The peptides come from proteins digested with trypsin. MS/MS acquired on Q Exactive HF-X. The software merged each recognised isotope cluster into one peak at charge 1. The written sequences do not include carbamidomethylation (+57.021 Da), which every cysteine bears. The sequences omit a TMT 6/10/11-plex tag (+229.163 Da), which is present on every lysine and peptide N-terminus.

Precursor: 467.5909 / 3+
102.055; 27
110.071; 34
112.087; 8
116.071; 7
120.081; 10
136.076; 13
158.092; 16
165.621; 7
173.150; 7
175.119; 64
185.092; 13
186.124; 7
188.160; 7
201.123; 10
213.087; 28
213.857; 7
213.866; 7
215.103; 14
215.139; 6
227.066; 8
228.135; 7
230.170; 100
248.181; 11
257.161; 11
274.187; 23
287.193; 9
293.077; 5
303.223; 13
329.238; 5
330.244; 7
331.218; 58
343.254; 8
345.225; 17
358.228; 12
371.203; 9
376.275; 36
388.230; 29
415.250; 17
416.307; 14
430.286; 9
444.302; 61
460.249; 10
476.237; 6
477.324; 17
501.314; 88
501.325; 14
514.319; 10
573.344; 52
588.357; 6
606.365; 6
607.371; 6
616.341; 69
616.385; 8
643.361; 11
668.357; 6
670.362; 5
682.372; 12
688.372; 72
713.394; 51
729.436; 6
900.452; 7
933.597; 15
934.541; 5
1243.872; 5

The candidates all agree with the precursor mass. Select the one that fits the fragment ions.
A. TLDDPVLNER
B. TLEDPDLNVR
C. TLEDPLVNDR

B
b and y ions that find a matching peak: 3 for A, 11 for B and 7 for C.

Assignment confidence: confident, 99%
Fragment matches:
175.119 y1
274.187 y2
388.230 y3
501.314 y4
616.341 y5
713.394 y6
331.218 b1
444.302 b2
573.344 b3
688.372 b4
900.452 b6
158.092 y1-NH3
257.161 y2-NH3
371.203 y3-NH3
670.362 b4-H2O
303.223 a1
416.307 a2
185.092 internal DP-CO
213.087 internal DP
228.135 internal LN
102.055 imm. E
112.087 imm. R-NH3
230.170 cleaved tag